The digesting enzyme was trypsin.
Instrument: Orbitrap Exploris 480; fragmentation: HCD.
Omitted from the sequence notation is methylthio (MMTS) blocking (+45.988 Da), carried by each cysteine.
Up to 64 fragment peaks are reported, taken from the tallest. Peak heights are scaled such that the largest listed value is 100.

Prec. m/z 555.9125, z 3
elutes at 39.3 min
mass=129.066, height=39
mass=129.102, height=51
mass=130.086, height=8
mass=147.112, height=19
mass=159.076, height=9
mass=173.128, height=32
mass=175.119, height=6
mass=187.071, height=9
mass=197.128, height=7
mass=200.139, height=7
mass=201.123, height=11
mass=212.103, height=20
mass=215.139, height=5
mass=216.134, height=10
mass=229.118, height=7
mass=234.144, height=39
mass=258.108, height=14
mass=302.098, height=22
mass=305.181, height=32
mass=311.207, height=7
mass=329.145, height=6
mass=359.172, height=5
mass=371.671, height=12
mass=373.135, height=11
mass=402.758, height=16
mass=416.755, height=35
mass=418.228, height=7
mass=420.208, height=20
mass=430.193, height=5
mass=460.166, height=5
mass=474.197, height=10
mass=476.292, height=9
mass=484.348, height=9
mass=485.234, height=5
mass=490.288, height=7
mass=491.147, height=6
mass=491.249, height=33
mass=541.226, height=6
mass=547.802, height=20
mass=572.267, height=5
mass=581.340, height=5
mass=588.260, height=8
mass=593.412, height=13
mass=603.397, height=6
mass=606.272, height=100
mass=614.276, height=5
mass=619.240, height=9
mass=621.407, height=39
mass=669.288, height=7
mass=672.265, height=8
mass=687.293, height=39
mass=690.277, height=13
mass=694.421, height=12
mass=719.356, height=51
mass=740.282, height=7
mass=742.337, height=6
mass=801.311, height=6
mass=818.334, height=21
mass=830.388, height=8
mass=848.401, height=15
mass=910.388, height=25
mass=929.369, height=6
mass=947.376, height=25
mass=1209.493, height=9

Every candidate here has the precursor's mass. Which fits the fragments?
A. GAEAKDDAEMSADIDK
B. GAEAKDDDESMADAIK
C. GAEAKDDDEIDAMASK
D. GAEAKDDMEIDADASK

The answer is D.

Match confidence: 99%
Fragment annotation:
147.112,y1
234.144,y2
305.181,y3
420.208,y4
491.249,y5
606.272,y6
719.356,y7
848.401,y8
1209.493,y11
129.066,b2
258.108,b3
329.145,b4
572.267,b6
687.293,b7
818.334,b8
947.376,b9
474.197,b9++
129.102,y1-H2O
130.086,y1-NH3
216.134,y2-H2O
588.260,y6-H2O
830.388,y8-H2O
801.311,b8-NH3
929.369,b9-H2O
159.076,int(AS)
187.071,int(DA)
200.139,int(AK)
201.123,int(ID-CO)
229.118,int(ID)
302.098,int(DAD)
373.135,int(DADA)
430.193,int(AKDD)
491.147,int(DDME)